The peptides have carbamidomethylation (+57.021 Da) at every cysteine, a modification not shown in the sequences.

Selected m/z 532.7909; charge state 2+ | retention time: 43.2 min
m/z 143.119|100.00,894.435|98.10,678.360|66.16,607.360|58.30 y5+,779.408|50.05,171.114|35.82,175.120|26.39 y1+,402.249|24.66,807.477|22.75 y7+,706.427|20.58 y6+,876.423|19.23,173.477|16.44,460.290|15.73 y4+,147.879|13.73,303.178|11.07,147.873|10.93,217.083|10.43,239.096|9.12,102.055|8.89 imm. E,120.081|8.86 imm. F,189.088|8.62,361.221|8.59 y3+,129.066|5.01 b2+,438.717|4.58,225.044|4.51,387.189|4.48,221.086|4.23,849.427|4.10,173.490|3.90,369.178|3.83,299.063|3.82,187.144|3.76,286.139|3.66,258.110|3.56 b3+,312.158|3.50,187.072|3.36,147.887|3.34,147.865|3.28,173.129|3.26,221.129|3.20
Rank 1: AGETVFVSVR (prob. 0.99)
Molecular formula: C47H77N13O15
Theoretical neutral mass: 1063.5662 Da
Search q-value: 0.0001
From protein: Conserved domain protein (DVU_1073, Q72D56)
Taxon: Nitratidesulfovibrio vulgaris
Residues the ladder does not order: A1-G2, S8-V9
Looks chimeric with: GLDTFEVQR, charge 2, m/z 532.77; its peaks: b2+ 171.114, b3+ 286.139, y2+ 303.178, b4+ 387.189, y3+ 402.249, y5+ 678.360, y6+ 779.408, y7+ 894.435

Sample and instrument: The sample derives from Nitratidesulfovibrio vulgaris str. Hildenborough. The sample: strain: Hildenborough DSM 644; material: whole cell pellet; treatment: no sulfamethoxazole; dose: 0 µM; medium: hydrogen, acetate, sulfate; time: day 31, late stationary phase; extract: tryptic digest of crude extract. enzyme=trypsin. Mass spectrometer: Orbitrap Fusion. Fragmentation method: HCD.